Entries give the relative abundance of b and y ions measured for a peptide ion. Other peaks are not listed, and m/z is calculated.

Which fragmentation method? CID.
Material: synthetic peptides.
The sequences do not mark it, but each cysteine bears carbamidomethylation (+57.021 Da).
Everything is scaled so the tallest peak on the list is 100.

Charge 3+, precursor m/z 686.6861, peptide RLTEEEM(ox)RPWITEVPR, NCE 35
250.645	1	y4²⁺
270.192	1	b2
272.172	6	y2
315.166	1	b5²⁺
371.240	40	y3
379.688	1	b6²⁺
450.751	1	y7²⁺
453.205	1	b7²⁺
499.277	41	y8²⁺
500.283	24	y4
531.256	20	b8²⁺
577.327	8	y9²⁺
579.782	2	b9²⁺
601.330	23	y5
629.325	34	b5
650.845	74	y10²⁺
672.822	23	b10²⁺
714.414	10	y6
715.366	30	y11²⁺
729.364	3	b11²⁺
758.368	85	b6
779.888	26	y12²⁺
844.409	100	y13²⁺
893.943	39	b14²⁺
894.933	15	y14²⁺
900.494	8	y7
905.403	5	b7
942.470	11	b15²⁺
951.475	12	y15²⁺
997.547	43	y8
1061.504	1	b8
1153.648	1	y9
1158.557	1	b9
1429.726	1	y11

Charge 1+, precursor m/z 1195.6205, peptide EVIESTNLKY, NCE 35
342.202	3	b3
423.260	5	y3
471.245	12	b4
537.303	16	y4
558.277	8	b5
638.351	23	y5
659.325	5	b6
725.383	46	y6
773.368	26	b7
854.425	26	y7
886.452	100	b8
967.509	26	y8
1014.547	15	b9
1066.578	10	y9

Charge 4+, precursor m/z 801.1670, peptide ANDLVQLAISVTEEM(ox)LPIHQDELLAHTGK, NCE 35
247.154	1	y7³⁺
290.168	1	y8³⁺
301.114	24	b3
305.182	1	y3
328.510	4	y9³⁺
370.227	4	y7²⁺
371.196	4	y10³⁺
414.198	14	b4
434.748	5	y8²⁺
442.241	7	y4
454.577	3	y12³⁺
492.261	3	y9²⁺
513.267	23	b5
513.278	23	y5
524.623	7	y14³⁺
556.291	2	y10²⁺
573.635	3	y15³⁺
624.820	16	y11²⁺
626.362	4	y6
641.325	17	b6
659.663	16	y17³⁺
681.362	8	y12²⁺
693.346	22	y18³⁺
726.368	33	y19³⁺
729.889	56	y13²⁺
739.446	11	y7
754.409	29	b7
786.431	32	y14²⁺
793.074	48	y21³⁺
816.753	46	y22³⁺
825.446	16	b8
868.489	6	y8
938.531	19	b9
966.495	14	b26³⁺
967.851	14	y26³⁺
988.991	46	y17²⁺
1000.178	18	b27³⁺
1025.563	16	b10
1039.515	100	y18²⁺
1046.043	14	b19²⁺
1089.049	19	y19²⁺
1110.073	2	b20²⁺
1111.574	4	y10
1124.631	4	b11
1167.586	2	b21²⁺
1189.107	29	y21²⁺
1224.626	23	y22²⁺
1225.679	8	b12
1232.107	4	b22²⁺
1248.633	1	y11
1345.191	3	b24²⁺
1345.197	3	y24²⁺
1354.721	2	b13
1361.717	1	y12
1380.710	1	b25²⁺
1451.273	1	y26²⁺
1458.770	1	y13
1571.854	1	y14
1743.883	1	b16

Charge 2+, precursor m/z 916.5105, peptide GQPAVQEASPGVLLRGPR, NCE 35
272.172	1	y2
283.140	1	b3
329.193	12	y3
354.177	4	b4
453.246	7	b5
482.806	4	y9²⁺
485.294	3	y4
526.322	4	y10²⁺
561.841	22	y11²⁺
581.304	9	b6
598.378	6	y5
626.362	4	y12²⁺
690.391	8	y13²⁺
710.347	4	b7
711.462	5	y6
739.926	8	y14²⁺
752.418	6	b15²⁺
775.444	4	y15²⁺
781.384	9	b8
810.531	4	y7
823.970	100	y16²⁺
829.455	2	b17²⁺
867.552	7	y8
868.416	10	b9
964.605	22	y9
965.469	5	b10
1022.490	2	b11
1051.637	14	y10
1121.559	2	b12
1122.674	26	y11
1234.643	22	b13
1251.717	7	y12
1347.727	1	b14
1379.775	9	y13
1478.844	3	y14
1503.828	18	b15
1560.849	6	b16
1646.934	1	y16
1657.902	8	b17

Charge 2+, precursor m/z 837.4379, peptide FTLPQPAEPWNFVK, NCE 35
246.181	1	y2
249.123	1	b2
362.207	1	b3
393.250	1	y3
459.260	1	b4
460.237	1	y7²⁺
507.293	1	y4
544.282	2	y9²⁺
587.319	6	b5
656.838	100	y11²⁺
684.372	1	b6
713.380	13	y12²⁺
755.409	2	b7
763.904	2	y13²⁺
790.425	15	y6
884.451	6	b8
919.467	3	y7
981.504	1	b9
990.504	1	y8
1087.557	38	y9
1167.583	1	b10
1215.616	2	y10
1281.626	1	b11
1312.668	13	y11
1425.753	1	y12
1428.695	1	b12
1527.763	2	b13

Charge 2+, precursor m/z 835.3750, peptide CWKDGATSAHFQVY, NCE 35
281.150	1	y2
347.117	6	b2
409.208	2	y3
410.176	1	b7²⁺
426.206	1	y7²⁺
453.692	1	b8²⁺
475.212	2	b3
489.211	1	b9²⁺
512.248	2	y9²⁺
556.277	3	y4
557.740	5	b10²⁺
590.239	6	b4
598.273	1	y11²⁺
631.275	9	b11²⁺
647.261	2	b5
662.320	4	y12²⁺
693.336	9	y5
695.304	53	b12²⁺
718.298	8	b6
744.838	100	b13²⁺
755.360	2	y13²⁺
764.373	4	y6
819.345	4	b7
851.405	5	y7
906.377	2	b8
952.452	8	y8
977.415	7	b9
1023.489	2	y9
1080.511	13	y10
1114.474	13	b10
1195.538	13	y11
1261.542	12	b11
1323.633	7	y12
1389.600	1	b12
1488.669	1	b13
1509.712	1	y13

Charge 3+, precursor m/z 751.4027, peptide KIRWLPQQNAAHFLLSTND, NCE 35
242.186	1	b2
248.088	4	y2
292.687	1	b4²⁺
349.135	3	y3
349.229	3	b5²⁺
398.287	1	b3
436.167	5	y4
461.785	2	b7²⁺
509.254	1	y9²⁺
544.772	1	y10²⁺
549.251	3	y5
582.835	2	b9²⁺
584.367	1	b4
618.354	3	b10²⁺
653.873	3	b11²⁺
662.336	1	y6
665.823	1	y12²⁺
697.451	5	b5
722.402	7	b12²⁺
729.852	1	y13²⁺
778.379	3	y14²⁺
794.504	1	b6
795.936	8	b13²⁺
809.404	1	y7
834.921	1	y15²⁺
852.478	35	b14²⁺
909.020	100	b15²⁺
922.562	1	b7
927.960	1	y16²⁺
946.463	1	y8
952.536	30	b16²⁺
1003.060	24	b17²⁺
1006.011	1	y17²⁺
1017.500	1	y9
1050.621	1	b8
1060.082	2	b18²⁺
1062.553	3	y18²⁺
1088.537	1	y10
1164.664	1	b9
1202.580	1	y11
1235.701	1	b10
1306.738	1	b11
1330.639	1	y12
1443.797	1	b12
1458.697	1	y13
1555.750	1	y14

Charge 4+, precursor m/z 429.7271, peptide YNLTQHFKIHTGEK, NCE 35
147.113	3	y1
167.092	1	y3²⁺
191.099	1	y5³⁺
217.616	1	y4²⁺
228.794	1	y6³⁺
276.155	1	y2
278.114	18	b2
286.145	1	y5²⁺
320.515	1	y8³⁺
333.177	2	y3
342.687	2	y6²⁺
366.201	2	y9³⁺
379.185	1	b6²⁺
391.198	3	b3
406.735	1	y7²⁺
408.888	4	y10³⁺
434.225	1	y4
442.570	19	y11³⁺
452.719	1	b7²⁺
461.910	1	b11³⁺
480.265	100	y12³⁺
480.269	100	y8²⁺
492.245	1	b4
518.279	43	y13³⁺
523.932	4	b13³⁺
548.799	6	y9²⁺
571.283	1	y5
573.309	1	b9²⁺
612.828	2	y10²⁺
620.304	1	b5
641.838	2	b10²⁺
663.352	8	y11²⁺
684.367	1	y6
692.362	1	b11²⁺
719.894	1	y12²⁺
720.873	1	b12²⁺
757.363	1	b6
904.431	1	b7
959.531	1	y8

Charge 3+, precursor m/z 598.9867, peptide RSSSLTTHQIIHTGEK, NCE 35
244.140	6	b2
266.148	2	b5²⁺
276.155	4	y2
286.145	6	y5²⁺
331.172	12	b3
333.177	12	y3
342.687	1	y6²⁺
367.196	4	b7²⁺
399.229	6	y7²⁺
418.204	5	b4
434.225	35	y4
435.725	27	b8²⁺
499.754	100	b9²⁺
531.788	39	y9²⁺
556.296	87	b10²⁺
571.283	49	y5
582.312	38	y10²⁺
612.838	19	b11²⁺
632.336	15	b6
681.368	37	b12²⁺
684.367	50	y6
689.378	13	y12²⁺
731.892	10	b13²⁺
733.384	45	b7
760.402	10	b14²⁺
776.410	24	y14²⁺
797.452	67	y7
819.926	7	y15²⁺
824.924	68	b15²⁺
870.443	26	b8
925.510	37	y8
998.501	1	b9
1062.569	4	y9
1111.585	3	b10
1224.670	9	b11
1264.664	1	y11

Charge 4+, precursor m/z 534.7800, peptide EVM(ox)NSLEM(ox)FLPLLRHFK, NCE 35
196.452	1	y4³⁺
216.124	1	y3²⁺
229.118	1	b2
234.147	1	y5³⁺
271.841	1	y6³⁺
294.174	1	y4²⁺
294.181	1	y2
304.192	1	y7³⁺
341.887	1	y8³⁺
376.154	2	b3
390.910	4	y9³⁺
407.258	1	y6²⁺
431.240	1	y3
439.922	65	y10³⁺
455.785	26	y7²⁺
490.197	2	b4
520.630	12	y12³⁺
549.641	5	y13³⁺
577.229	18	b5
585.861	100	y9²⁺
587.655	43	y14³⁺
614.980	3	b15³⁺
636.667	14	y15³⁺
659.379	59	y10²⁺
669.690	1	y16³⁺
690.313	14	b6
700.425	1	y5
723.900	100	y11²⁺
780.442	3	y12²⁺
813.509	1	y6
819.355	4	b7
853.436	1	b14²⁺
880.979	1	y14²⁺
910.562	1	y7
954.497	1	y15²⁺
966.391	2	b8
995.500	1	b16²⁺
1004.031	1	y16²⁺
1113.459	1	b9

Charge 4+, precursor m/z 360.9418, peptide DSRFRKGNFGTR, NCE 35
138.587	1	y2²⁺
167.098	2	y3²⁺
175.119	22	y1
180.087	1	b3²⁺
203.066	1	b2
221.450	1	b5³⁺
240.632	6	y4²⁺
260.477	1	y7³⁺
264.149	1	b6³⁺
276.167	35	y2
283.156	4	b7³⁺
297.653	1	y5²⁺
312.510	2	y8³⁺
326.164	31	y6²⁺
333.188	100	y3
359.167	1	b3
370.193	9	b9³⁺
389.200	8	b10³⁺
390.212	4	y7²⁺
395.720	4	b6²⁺
413.567	5	y10³⁺
422.883	6	b11³⁺
424.230	19	b7²⁺
442.578	5	y11³⁺
468.262	1	y8²⁺
480.257	13	y4
481.252	47	b8²⁺
506.236	1	b4
554.786	5	b9²⁺
583.297	2	b10²⁺
594.299	1	y5
651.321	1	y6
662.337	1	b5
663.363	1	y11²⁺
779.416	1	y7
790.432	1	b6

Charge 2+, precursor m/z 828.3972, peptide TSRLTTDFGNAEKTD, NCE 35
235.092	1	y2
345.188	4	b3
363.187	8	y3
367.669	1	y7²⁺
388.201	1	b7²⁺
441.204	1	y8²⁺
458.272	2	b4
461.735	1	b8²⁺
490.246	1	b9²⁺
492.230	3	y4
547.267	2	b10²⁺
549.241	1	y10²⁺
559.320	6	b5
563.267	3	y5
582.786	8	b11²⁺
599.765	1	y11²⁺
647.307	9	b12²⁺
656.307	1	y12²⁺
660.367	6	b6
677.310	6	y6
711.355	8	b13²⁺
734.332	12	y7
734.357	12	y13²⁺
761.878	96	b14²⁺
775.394	100	b7
777.873	3	y14²⁺
881.400	54	y8
922.463	17	b8
979.484	9	b9
996.427	4	y9
1093.527	16	b10
1097.475	4	y10
1164.564	25	b11
1198.522	3	y11
1293.607	56	b12
1311.606	3	y12
1421.702	4	b13
1467.707	1	y13

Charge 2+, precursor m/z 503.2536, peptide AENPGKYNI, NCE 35
201.087	27	b2
246.145	3	y2
269.155	1	y4²⁺
299.153	1	b6²⁺
315.130	38	b3
346.192	4	y6²⁺
380.685	2	b7²⁺
403.214	100	y7²⁺
409.208	10	y3
412.183	2	b4
437.706	19	b8²⁺
467.735	4	y8²⁺
469.204	3	b5
537.303	2	y4
594.325	6	y5
597.299	9	b6
691.377	90	y6
760.362	6	b7
805.420	50	y7
874.405	13	b8